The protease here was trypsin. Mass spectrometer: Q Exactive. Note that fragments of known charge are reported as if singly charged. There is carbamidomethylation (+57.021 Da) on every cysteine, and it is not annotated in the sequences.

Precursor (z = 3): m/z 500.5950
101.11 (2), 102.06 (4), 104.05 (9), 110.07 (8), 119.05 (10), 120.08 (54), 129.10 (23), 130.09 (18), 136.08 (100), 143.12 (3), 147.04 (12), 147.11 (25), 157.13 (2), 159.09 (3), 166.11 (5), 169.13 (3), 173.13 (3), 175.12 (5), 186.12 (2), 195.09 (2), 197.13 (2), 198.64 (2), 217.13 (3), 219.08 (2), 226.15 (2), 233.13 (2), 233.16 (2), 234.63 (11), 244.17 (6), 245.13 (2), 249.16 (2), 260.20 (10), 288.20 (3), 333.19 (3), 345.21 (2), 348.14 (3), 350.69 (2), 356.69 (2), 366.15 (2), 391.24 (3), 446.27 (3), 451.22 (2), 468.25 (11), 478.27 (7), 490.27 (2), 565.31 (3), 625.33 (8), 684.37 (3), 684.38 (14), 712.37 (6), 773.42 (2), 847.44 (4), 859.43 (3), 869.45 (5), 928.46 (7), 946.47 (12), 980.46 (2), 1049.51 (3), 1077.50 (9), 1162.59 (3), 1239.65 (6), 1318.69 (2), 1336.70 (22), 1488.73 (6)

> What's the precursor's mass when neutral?
Neutral mass: 1498.763 Da; formula: (m/z − 1.00728) × 3.

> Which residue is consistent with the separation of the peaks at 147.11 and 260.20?
A difference of 113.09 is observed; it matches leucine or isoleucine (L/I), residue mass 113.08.

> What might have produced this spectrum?
1) YPVRDPFFSMIK 99%

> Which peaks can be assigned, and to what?
101.11: immonium K, 104.05: immonium M, 120.08: immonium F, 129.10: y1-H2O, 130.09: y1-NH3, 136.08: immonium Y, 147.11: y1, 169.13: int PV-CO, 197.13: int PV, 217.13: int PF-CO, 219.08: int SM, 233.13: a2, 245.13: int PF, 260.20: y2, 348.14: int FSM-H2O, 366.15: int FSM, 391.24: y3, 468.25: int PVRD, 478.27: y4, 565.31: int PVRDP, 625.33: y5, 712.37: int PVRDPF, 869.45: y7, 1239.65: y10, 1318.69: y11-H2O, 1336.70: y11